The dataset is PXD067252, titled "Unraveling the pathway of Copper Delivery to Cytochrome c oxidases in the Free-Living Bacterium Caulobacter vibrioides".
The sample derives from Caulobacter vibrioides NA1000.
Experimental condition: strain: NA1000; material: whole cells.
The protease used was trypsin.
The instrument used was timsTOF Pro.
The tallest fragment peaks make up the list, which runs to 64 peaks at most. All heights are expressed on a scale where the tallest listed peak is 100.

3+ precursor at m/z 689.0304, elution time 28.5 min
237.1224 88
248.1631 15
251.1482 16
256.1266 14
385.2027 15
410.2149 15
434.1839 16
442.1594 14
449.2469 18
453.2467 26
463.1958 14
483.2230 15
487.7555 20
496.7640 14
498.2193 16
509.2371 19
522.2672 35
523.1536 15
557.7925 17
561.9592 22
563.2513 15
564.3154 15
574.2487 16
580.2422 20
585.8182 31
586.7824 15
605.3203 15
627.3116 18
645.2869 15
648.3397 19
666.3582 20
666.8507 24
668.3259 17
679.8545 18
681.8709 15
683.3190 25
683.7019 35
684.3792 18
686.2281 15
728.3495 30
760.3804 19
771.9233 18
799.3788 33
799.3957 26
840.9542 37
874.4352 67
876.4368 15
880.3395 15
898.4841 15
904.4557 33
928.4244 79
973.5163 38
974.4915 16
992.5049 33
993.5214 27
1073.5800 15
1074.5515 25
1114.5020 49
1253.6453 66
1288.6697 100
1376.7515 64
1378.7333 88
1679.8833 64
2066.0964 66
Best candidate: unassigned